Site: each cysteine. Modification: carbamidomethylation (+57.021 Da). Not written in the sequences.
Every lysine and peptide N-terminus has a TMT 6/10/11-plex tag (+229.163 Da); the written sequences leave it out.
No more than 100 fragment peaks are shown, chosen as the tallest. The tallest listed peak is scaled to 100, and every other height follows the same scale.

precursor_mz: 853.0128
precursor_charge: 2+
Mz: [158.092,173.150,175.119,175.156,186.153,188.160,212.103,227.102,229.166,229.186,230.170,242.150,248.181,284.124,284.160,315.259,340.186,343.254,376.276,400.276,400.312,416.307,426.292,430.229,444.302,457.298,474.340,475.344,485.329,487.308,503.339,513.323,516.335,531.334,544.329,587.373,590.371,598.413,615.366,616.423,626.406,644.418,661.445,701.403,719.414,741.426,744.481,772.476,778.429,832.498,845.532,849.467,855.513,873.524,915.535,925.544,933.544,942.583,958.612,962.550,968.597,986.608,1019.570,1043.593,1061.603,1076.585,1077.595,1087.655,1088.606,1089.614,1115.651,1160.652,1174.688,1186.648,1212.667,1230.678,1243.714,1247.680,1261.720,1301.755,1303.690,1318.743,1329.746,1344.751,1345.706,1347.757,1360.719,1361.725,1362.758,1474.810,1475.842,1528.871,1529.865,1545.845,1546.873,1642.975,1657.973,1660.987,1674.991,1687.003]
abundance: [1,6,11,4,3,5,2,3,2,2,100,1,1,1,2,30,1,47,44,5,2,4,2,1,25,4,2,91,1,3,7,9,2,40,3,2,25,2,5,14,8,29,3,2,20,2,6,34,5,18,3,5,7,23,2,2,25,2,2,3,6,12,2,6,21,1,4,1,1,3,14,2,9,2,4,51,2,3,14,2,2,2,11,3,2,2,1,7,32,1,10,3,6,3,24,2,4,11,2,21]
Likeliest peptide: LTSIQTLEDVK
Probability: 0.99
Modified residues: only the fixed ones; Share of listed intensity explained: 79%; Bonds covered: 10 of 10; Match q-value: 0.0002; Observed mass: 1704.011 Da; Order taken from the database: none
Assigned peaks: 230.17 cleaved tag, 475.34 y2, 1230.68 b9, 343.25 b1, 376.28 y1, 531.33 b3, 772.48 b5, 1362.76 y10, 315.26 a1, 644.42 b4, 590.37 y3, 444.30 b2, 933.54 y6, 873.52 b6, 1061.60 y7, 719.41 y4, 832.50 y5, 1261.72 y9, 1115.65 b8, 616.42 a4, 986.61 b7, 1329.75 b10, 1174.69 y8, 513.32 b3-H2O, 626.41 b4-H2O, 855.51 b6-H2O, 503.34 a3, 968.60 b7-H2O, 1043.59 y7-H2O, 744.48 a5, 416.31 a2, 1212.67 b9-H2O, 845.53 a6, 1344.75 y10-H2O, 701.40 y4-H2O, 915.54 y6-H2O, 958.61 a7, 426.29 b2-H2O, 1301.76 a10, 1243.71 y9-H2O, 242.15 IQ internal, 1087.66 a8, 430.23 TSIQ internal

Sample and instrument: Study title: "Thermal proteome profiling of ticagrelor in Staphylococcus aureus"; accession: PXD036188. Sample from Staphylococcus aureus. Recorded for this sample: tmt mix: ticagrelor doses and temperatures (2D thermal proteome profiling). enzyme=trypsin. What were the spectra measured on? Q Exactive.